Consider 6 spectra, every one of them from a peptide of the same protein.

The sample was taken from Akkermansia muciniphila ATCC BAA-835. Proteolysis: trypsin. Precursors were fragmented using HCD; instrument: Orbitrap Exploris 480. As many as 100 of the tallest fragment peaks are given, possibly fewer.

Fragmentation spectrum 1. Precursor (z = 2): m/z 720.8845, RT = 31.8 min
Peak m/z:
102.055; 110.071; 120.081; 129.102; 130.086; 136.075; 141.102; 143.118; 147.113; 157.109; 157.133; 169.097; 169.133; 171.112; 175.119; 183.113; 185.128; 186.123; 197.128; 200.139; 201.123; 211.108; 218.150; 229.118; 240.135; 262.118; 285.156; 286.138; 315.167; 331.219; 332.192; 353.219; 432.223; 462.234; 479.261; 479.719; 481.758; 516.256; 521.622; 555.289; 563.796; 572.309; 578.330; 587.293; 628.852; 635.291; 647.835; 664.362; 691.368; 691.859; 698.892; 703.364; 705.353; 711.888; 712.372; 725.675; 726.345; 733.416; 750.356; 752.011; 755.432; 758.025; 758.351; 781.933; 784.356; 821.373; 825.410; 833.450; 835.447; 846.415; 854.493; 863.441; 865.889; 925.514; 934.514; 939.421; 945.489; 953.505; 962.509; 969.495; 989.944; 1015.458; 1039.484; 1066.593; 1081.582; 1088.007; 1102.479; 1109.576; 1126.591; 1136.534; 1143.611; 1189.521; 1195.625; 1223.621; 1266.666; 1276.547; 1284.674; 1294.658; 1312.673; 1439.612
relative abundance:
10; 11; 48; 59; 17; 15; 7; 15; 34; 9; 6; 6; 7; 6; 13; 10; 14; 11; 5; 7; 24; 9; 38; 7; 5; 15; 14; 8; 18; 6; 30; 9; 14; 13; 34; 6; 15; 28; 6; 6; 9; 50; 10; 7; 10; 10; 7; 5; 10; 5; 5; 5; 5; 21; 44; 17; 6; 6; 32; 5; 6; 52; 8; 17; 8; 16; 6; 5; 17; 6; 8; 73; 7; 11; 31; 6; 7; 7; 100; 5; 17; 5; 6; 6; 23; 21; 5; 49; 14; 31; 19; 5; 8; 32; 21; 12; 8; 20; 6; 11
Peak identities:
* 147.113 = y1 +K
* 218.150 = y2 +A
* 332.192 = y3 +N
* 479.261 = y4 +F
* 578.330 = y5 +V
* 925.514 = y8 +AYL
* 516.256 = b4
* 587.293 = b5 +A
* 750.356 = b6 +Y
* 863.441 = b7 +L
* 432.223 = b7²⁺
* 962.509 = b8 +V
* 481.758 = b8²⁺
* 1109.576 = b9 +F
* 555.289 = b9²⁺
* 1223.621 = b10 +N
* 1294.658 = b11 +A
* 647.835 = b11²⁺
* 129.102 = y1-H2O
* 130.086 = y1-NH3
* 200.139 = y2-H2O
* 201.123 = y2-NH3
* 315.167 = y3-NH3
* 462.234 = y4-NH3
* 846.415 = b7-NH3
* 945.489 = b8-NH3
* 835.447 = a7
* 934.514 = a8
* 1081.582 = a9
* 1195.625 = a10
* 1266.666 = a11
* 712.372 = precursor-NH3²⁺
* 262.118 = FN internal
* 120.081 = imm F
* 136.075 = imm Y
Candidate peptides:
- RPFDAYLVFNAK (confidence 0.99)
Probably mixed in: EVGINVPPVTFYKYSSSGHWNNTMR, charge 4, m/z 721.60; its peaks: y1 175.119, b2 229.118, b3 286.138, y5 635.291, y6 821.373, y8 1015.458, y9 1102.479, y10 1189.521, y11 1276.547, y12 1439.612

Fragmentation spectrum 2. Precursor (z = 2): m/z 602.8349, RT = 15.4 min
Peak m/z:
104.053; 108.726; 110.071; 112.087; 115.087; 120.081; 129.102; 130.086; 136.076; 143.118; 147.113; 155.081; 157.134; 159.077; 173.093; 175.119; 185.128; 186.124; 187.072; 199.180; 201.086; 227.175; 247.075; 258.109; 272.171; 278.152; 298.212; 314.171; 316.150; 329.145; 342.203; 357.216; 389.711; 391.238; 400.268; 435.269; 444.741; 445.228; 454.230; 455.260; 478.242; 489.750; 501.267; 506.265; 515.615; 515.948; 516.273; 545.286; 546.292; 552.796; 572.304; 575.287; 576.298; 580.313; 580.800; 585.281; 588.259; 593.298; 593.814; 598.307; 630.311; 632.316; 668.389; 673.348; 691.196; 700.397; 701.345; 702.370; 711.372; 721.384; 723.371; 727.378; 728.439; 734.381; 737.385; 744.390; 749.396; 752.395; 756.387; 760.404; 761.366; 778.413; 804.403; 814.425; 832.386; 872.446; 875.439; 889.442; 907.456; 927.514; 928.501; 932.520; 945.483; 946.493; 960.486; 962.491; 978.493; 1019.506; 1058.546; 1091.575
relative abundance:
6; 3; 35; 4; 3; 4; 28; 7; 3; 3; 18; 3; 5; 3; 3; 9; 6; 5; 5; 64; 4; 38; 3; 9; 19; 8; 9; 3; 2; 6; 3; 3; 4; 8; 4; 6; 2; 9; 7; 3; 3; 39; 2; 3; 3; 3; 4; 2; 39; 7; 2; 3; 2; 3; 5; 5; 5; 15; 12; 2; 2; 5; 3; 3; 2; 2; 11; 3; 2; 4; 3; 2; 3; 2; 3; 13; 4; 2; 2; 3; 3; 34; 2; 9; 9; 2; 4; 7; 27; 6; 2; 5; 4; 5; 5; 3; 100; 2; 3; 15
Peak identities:
* 147.113 = y1 +K
* 278.152 = y2 +M
* 391.238 = y3 +L
* 506.265 = y4 +D
* 593.298 = y5 +S
* 721.384 = y6 +K
* 778.413 = y7 +G
* 389.711 = y7²⁺
* 907.456 = y8 +E
* 454.230 = y8²⁺
* 978.493 = y9 +A
* 489.750 = y9²⁺
* 1091.575 = y10 +L
* 546.292 = y10²⁺
* 227.175 = b2 +IL
* 298.212 = b3 +A
* 814.425 = b8
* 927.514 = b9 +L
* 1058.546 = b10 +M
* 129.102 = y1-H2O
* 130.086 = y1-NH3
* 575.287 = y5-H2O
* 760.404 = y7-H2O
* 889.442 = y8-H2O
* 445.228 = y8-H2O²⁺
* 960.486 = y9-H2O
* 455.260 = b9-H2O²⁺
* 199.180 = a2
* 157.134 = LA-CO internal
* 159.077 = EG-CO internal
* 173.093 = AE-CO internal
* 185.128 = LA internal
* 186.124 = GK internal
* 187.072 = EG internal
* 201.086 = AE internal
* 258.109 = AEG internal
* 314.171 = LAE internal
* 316.150 = SDL internal
* 104.053 = imm M
Candidate peptides:
- ILAEGKSDLMK (confidence 0.99)

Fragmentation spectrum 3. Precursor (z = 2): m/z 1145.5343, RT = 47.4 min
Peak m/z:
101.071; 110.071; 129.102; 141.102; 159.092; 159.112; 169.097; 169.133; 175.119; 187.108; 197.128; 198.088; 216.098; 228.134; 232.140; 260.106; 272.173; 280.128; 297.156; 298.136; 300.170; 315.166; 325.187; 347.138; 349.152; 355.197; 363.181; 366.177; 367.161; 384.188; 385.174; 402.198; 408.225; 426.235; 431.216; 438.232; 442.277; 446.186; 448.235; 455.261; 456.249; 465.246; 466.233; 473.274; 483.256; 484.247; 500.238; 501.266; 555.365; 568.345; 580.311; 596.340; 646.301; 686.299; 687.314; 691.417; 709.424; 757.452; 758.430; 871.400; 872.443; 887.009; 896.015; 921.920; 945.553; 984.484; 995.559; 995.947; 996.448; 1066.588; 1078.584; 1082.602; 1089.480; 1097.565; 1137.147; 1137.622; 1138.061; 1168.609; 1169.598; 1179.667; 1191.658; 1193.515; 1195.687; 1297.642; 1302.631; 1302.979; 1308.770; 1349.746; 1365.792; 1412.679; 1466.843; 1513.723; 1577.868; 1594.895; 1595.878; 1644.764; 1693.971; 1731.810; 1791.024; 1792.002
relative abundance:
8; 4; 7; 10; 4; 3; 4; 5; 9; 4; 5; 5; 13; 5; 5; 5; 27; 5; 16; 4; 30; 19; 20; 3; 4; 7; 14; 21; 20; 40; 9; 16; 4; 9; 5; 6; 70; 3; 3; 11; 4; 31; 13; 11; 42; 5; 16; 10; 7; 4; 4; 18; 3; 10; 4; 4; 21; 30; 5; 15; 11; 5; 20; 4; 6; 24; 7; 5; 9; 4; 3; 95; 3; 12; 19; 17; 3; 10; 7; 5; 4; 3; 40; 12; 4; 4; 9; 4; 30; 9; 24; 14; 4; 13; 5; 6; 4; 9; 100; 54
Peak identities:
* 175.119 = y1 +R
* 363.181 = y3 +GM
* 500.238 = y4 +H
* 871.400 = y7 +NAW
* 984.484 = y8 +L
* 1097.565 = y9 +I
* 1168.609 = y10 +A
* 1297.642 = y11 +E
* 1412.679 = y12 +D
* 1513.723 = y13 +T
* 1644.764 = y14 +M
* 1731.810 = y15 +S
* 995.947 = y17²⁺ +MQ
* 300.170 = b2 +LW
* 431.216 = b3 +M
* 646.301 = b5 +QS
* 1193.515 = b10
* 921.920 = y16-NH3²⁺
* 272.173 = a2
* 101.071 = imm Q
* 110.071 = imm H
* 159.092 = imm W
* 996.448 = y17²⁺ iso1
Candidate peptides:
- LWMQSMTDEAILNAWHGMR (confidence 0.99)
Probably mixed in: QSVSVPVQTGILPIDAMIPIGR, charge 2, m/z 1146.14; its peaks: b2 216.098, y2 232.140, b3 315.166, b4 402.198, y4 442.277, b5 501.266, y5 555.365, y10 1082.602, y11 1195.687, y12 1308.770, y13 1365.792, y14 1466.843, y15 1594.895, y16 1693.971, y17 1791.024

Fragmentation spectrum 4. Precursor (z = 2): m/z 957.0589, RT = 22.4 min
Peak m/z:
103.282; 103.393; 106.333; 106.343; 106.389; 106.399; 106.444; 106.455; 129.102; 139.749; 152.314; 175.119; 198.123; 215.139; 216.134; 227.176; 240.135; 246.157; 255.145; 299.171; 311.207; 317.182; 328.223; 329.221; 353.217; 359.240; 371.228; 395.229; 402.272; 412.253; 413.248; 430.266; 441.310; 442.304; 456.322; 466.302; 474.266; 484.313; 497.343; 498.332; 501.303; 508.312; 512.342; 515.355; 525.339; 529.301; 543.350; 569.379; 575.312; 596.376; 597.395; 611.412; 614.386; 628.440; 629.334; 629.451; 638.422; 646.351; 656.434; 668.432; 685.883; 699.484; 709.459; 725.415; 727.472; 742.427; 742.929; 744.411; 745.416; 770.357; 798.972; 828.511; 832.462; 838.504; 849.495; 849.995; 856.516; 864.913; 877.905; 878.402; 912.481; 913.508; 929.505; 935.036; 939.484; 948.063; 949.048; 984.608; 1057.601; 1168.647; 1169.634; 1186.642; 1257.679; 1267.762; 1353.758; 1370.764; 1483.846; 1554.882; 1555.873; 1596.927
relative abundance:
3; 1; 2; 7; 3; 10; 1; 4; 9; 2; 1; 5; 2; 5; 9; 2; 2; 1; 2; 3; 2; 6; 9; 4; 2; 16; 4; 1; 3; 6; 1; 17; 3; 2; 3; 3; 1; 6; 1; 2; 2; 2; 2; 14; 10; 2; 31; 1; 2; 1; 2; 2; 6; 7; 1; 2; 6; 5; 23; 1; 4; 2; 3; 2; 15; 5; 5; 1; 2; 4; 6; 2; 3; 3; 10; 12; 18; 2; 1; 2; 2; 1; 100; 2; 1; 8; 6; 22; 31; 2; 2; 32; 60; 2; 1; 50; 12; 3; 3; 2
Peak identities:
* 175.119 = y1 +R
* 246.157 = y2 +A
* 359.240 = y3 +L
* 474.266 = y4 +D
* 575.312 = y5 +T
* 646.351 = y6 +A
* 745.416 = y7 +V
* 929.505 = y9 +PS
* 1057.601 = y10 +K
* 529.301 = y10²⁺
* 1186.642 = y11 +E
* 1257.679 = y12 +A
* 1370.764 = y13 +I
* 685.883 = y13²⁺
* 1483.846 = y14 +I
* 742.427 = y14²⁺
* 1596.927 = y15 +L
* 798.972 = y15²⁺
* 849.495 = y16²⁺ +T
* 216.134 = b2 +SK
* 317.182 = b3 +T
* 430.266 = b4 +L
* 543.350 = b5 +I
* 656.434 = b6 +I
* 727.472 = b7 +A
* 856.516 = b8 +E
* 984.608 = b9 +K
* 1267.762 = b12 +PSV
* 1554.882 = b15 +ATD
* 912.481 = y9-NH3
* 198.123 = b2-H2O
* 299.171 = b3-H2O
* 412.253 = b4-H2O
* 525.339 = b5-H2O
* 638.422 = b6-H2O
* 709.459 = b7-H2O
* 838.504 = b8-H2O
* 402.272 = a4
* 515.355 = a5
* 628.440 = a6
* 215.139 = TL internal
* 227.176 = LI internal
* 328.223 = TLI internal
* 441.310 = TLII internal
* 742.929 = y14²⁺ iso1
* 849.995 = y16²⁺ iso1
* 1555.873 = b15 iso1
Candidate peptides:
- SKTLIIAEKPSVATDLAR (confidence 0.99)

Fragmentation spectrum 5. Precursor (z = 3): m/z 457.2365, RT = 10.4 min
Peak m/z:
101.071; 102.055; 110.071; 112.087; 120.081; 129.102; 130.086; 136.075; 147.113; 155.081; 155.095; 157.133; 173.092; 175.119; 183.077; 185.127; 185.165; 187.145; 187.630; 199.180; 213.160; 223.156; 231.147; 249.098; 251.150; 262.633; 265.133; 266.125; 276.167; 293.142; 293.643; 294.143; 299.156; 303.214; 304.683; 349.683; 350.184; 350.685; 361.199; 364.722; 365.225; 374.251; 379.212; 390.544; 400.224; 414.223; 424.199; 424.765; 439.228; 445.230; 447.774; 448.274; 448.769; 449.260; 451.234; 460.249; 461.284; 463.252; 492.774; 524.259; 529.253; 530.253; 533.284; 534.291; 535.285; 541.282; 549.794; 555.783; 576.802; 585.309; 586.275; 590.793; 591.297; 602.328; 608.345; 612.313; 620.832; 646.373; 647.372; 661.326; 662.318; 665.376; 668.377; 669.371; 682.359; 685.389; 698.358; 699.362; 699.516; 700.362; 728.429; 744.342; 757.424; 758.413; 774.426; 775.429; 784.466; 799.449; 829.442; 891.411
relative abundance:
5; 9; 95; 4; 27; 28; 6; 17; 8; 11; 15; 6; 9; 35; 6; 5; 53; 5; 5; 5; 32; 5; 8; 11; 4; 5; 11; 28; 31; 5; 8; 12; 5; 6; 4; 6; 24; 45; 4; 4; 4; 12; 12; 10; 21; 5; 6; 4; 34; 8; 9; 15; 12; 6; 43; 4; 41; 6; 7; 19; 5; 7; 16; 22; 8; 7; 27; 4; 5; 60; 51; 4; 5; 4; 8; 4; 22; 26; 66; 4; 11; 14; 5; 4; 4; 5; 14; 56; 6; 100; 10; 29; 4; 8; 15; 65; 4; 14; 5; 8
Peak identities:
* 175.119 = y1 +R
* 303.214 = y2 +K
* 374.251 = y3 +A
* 187.630 = y3²⁺
* 461.284 = y4 +S
* 231.147 = y4²⁺
* 608.345 = y5 +F
* 304.683 = y5²⁺
* 665.376 = y6 +G
* 492.774 = y8²⁺ +RY
* 549.794 = y9²⁺ +N
* 585.309 = y10²⁺ +A
* 390.544 = y10³⁺
* 620.832 = y11²⁺ +A
* 414.223 = y11³⁺
* 647.372 = y6-H2O
* 541.282 = y9-NH3²⁺
* 576.802 = y10-NH3²⁺
* 612.313 = y11-NH3²⁺
* 183.077 = b2-H2O
* 524.259 = b5-H2O
* 262.633 = b5-H2O²⁺
* 744.342 = b7-H2O
* 891.411 = b8-H2O
* 102.055 = a1
* 173.092 = a2
* 451.234 = precursor-H2O³⁺
* 112.087 = imm R-NH3
* 120.081 = imm F
* 136.075 = imm Y
Candidate peptides:
- EAANRYGFSAKR (confidence 0.99)

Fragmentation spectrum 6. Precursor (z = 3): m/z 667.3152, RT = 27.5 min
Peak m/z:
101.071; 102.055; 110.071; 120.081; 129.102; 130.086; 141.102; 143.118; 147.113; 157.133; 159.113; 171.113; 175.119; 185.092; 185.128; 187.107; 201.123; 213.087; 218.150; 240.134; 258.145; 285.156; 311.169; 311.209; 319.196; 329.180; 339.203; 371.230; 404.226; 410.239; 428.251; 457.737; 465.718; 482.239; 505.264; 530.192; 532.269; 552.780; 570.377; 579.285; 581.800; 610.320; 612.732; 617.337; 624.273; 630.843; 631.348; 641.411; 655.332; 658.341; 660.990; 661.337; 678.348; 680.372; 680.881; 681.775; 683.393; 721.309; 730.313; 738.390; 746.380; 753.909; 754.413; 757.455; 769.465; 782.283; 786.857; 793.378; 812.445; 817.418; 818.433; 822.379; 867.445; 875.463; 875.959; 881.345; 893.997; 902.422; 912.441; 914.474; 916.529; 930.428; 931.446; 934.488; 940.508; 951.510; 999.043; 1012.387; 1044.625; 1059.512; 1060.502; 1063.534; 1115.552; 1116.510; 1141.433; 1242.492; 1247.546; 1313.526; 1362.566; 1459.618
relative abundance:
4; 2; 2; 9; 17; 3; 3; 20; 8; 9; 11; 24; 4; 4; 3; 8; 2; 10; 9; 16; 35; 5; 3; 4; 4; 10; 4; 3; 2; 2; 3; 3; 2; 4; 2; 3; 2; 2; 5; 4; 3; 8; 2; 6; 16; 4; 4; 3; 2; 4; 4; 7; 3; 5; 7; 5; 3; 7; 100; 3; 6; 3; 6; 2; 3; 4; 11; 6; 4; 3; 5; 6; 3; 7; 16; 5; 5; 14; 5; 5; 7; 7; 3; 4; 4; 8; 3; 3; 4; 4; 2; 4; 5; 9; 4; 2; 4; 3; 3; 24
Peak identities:
* 147.113 = y1 +K
* 218.150 = y2 +A
* 319.196 = y3 +T
* 579.285 = y5 +ME
* 678.348 = y6 +V
* 793.378 = y7 +D
* 930.428 = y8 +H
* 465.718 = y8²⁺
* 1116.510 = y10 +GE
* 1247.546 = y11 +M
* 624.273 = y11²⁺
* 1362.566 = y12 +D
* 1459.618 = y13 +P
* 730.313 = y13²⁺
* 786.857 = y14²⁺ +I
* 822.379 = y15²⁺ +A
* 171.113 = b2 +VA
* 258.145 = b3 +S
* 428.251 = b5 +VA
* 129.102 = y1-H2O
* 130.086 = y1-NH3
* 201.123 = y2-NH3
* 721.309 = y13-H2O²⁺
* 240.134 = b3-H2O
* 339.203 = b4-H2O
* 410.239 = b5-H2O
* 143.118 = a2
* 157.133 = AI-CO internal
* 159.113 = SV-CO internal
* 185.092 = PD-CO internal
* 185.128 = AI internal
* 187.107 = SV internal
* 213.087 = PD internal
* 329.180 = ASVA internal
* 371.230 = SVAI internal
* 530.192 = PDMGE internal
* 102.055 = imm E
* 110.071 = imm H
Candidate peptides:
- VASVAIPDMGEHDVMETAK (confidence 0.90)

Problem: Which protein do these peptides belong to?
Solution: DNA topoisomerase (Amuc_0898, B2UQJ6).

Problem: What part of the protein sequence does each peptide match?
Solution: SKTLIIAEKPSVATDLAR (2-19), LWMQSMTDEAILNAWHGMR (136-154), EAANRYGFSAKR (303-314), VASVAIPDMGEHDVMETAK (731-749), ILAEGKSDLMK (784-794), RPFDAYLVFNAK (803-814).

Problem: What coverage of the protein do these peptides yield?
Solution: The sequence coverage is 91 of 869 residues, equal to 10%.